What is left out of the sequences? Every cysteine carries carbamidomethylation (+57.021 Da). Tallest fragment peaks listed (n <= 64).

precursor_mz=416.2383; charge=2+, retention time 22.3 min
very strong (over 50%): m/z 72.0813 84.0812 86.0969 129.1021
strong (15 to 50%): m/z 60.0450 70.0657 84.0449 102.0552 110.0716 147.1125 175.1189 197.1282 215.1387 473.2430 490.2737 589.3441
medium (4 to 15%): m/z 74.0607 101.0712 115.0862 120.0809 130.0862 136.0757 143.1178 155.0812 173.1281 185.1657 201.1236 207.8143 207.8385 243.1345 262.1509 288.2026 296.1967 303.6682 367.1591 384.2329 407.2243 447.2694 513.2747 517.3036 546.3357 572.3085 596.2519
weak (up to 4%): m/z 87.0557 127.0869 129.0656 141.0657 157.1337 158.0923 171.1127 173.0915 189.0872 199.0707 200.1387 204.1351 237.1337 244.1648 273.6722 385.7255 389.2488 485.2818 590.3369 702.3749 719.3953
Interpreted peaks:
* 175.1189 = y_1
* 262.1509 = y_2
* 490.2737 = y_4
* 589.3441 = y_5
* 243.1345 = b_2
* 158.0923 = y_1-NH3
* 473.2430 = y_4-NH3
* 102.0552 = a_1
* 215.1387 = a_2
* 60.0450 = S immonium
* 72.0813 = V immonium
* 84.0449 = E-H2O immonium
* 86.0969 = L/I immonium
Top candidate: ELVGK(carb)SR [highly likely, 90%]
Modifications: carbamylation on K5
Monoisotopic mass: 830.4610 Da
Error: +1.2 ppm
Share of listed intensity explained: 48%
Neutral mass: 830.462 Da
Order not fixed by the main ion series: E1-L2, G4-K5

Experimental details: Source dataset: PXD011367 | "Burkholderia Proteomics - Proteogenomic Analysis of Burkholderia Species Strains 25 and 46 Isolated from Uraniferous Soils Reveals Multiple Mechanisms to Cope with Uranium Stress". The sample material stems from Burkholderia sp. H5.7(2011). Sample details: strain: SRS-46; genome: SAMN08567954; material: cells; treatment: uranyl nitrate; dose: 1000 µM uranium; time: 1 day; medium: 4 M medium with 0.04% yeast extract. Digest: trypsin. MS/MS acquired on Q Exactive.